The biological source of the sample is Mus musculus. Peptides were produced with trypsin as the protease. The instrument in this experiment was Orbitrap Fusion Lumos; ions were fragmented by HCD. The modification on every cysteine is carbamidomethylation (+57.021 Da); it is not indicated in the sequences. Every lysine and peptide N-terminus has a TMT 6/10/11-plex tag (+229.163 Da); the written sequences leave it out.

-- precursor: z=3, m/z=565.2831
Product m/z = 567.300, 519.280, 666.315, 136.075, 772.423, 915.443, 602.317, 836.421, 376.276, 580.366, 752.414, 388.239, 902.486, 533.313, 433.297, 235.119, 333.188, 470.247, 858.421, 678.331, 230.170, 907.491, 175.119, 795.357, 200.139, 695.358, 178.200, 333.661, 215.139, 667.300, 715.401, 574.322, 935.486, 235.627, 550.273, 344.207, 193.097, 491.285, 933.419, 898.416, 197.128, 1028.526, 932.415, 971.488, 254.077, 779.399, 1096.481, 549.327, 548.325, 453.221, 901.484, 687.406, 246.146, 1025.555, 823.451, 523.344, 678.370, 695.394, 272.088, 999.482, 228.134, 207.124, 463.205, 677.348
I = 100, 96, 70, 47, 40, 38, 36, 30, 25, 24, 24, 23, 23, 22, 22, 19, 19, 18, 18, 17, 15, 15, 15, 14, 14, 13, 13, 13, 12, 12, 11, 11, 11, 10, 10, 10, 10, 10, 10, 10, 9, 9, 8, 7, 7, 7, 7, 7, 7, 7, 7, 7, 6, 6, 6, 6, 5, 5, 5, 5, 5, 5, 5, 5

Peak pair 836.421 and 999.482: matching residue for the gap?
They sit 163.061 apart, and that matches tyrosine (Y) (residue mass 163.063).

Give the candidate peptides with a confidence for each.
GTMM[Oxidation]IGYQPHGTR
Confidence: very high
Competing matches: nothing close

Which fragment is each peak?
immonium Y 136.075
y1 175.119
int(PH-CO) 207.124
intact tag 230.170
int(PH) 235.119
y4²⁺ 235.627
y3 333.188
b2 388.239
y4-NH3 453.221
y4 470.247
a3 491.285
b3 519.280
y5-NH3 550.273
y5 567.300
b4-CH4SO 602.317
b4 666.315
y6-H2O 677.348
y6-NH3 678.331
y6 695.358
b5-CH4SO 715.401
b6-CH4SO 772.423
b5 779.399
b6 836.421
y7 858.421
y8-NH3 898.416
y8 915.443
b7-CH4SO 935.486
a7 971.488
b7 999.482
y9 1028.526

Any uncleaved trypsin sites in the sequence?
None present.

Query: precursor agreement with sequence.
Error -0.2 ppm vs. calculated m/z 565.2832.

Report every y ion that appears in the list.
y1, y3, y4, y5, y6, y7, y8 and y9.

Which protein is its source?
Cysteine sulfinic acid decarboxylase (Csad, Q9DBE0), residues 449 to 461.